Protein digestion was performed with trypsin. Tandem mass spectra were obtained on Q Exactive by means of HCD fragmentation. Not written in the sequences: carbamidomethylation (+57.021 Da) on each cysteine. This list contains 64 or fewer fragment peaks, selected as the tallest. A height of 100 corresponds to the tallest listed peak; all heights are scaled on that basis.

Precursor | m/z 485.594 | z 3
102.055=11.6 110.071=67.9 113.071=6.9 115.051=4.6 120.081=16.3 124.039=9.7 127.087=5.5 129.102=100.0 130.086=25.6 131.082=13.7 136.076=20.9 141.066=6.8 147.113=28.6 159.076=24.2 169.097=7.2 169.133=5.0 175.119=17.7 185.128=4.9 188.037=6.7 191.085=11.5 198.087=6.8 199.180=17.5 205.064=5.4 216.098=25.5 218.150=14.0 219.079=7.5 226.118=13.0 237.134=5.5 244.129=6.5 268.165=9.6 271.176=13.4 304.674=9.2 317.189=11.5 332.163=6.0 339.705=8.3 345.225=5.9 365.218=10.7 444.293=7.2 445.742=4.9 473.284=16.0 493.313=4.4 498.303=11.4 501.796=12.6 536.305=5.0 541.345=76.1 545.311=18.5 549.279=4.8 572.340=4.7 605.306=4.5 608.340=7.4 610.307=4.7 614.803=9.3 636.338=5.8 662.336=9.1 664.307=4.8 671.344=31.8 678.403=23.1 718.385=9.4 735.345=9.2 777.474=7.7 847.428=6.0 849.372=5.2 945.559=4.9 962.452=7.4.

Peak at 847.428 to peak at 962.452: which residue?
gap=115.024; residue=aspartate (D); residue mass=115.027

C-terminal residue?
Lysine, symbol K.

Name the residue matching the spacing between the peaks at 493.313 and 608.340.
Taking the difference yields 115.027, in agreement with aspartate (D), residue mass 115.027.

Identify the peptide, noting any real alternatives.
IIRDYGEDKFAK
Conf.: almost certain

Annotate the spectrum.
102.055: imm(E)
120.081: imm(F)
129.102: y1-H2O
130.086: y1-NH3
136.076: imm(Y)
147.113: y1
199.180: a2
218.150: y2
304.674: y5^2
365.218: y3
493.313: y4
498.303: b4
608.340: y5
610.307: b10-H2O^2
614.803: y10^2
662.336: y11-H2O^2
671.344: y11^2
718.385: b6
847.428: b7
962.452: b8
Likely also present: TGGM[Oxidation]SGPAVHPVAVR, 3+, precursor 484.59. Ions: b2 159.076, y1 175.119, b3 216.098, y3 345.225, y4 444.293, y5 541.345, y6 678.403, y7 777.474, y9 945.559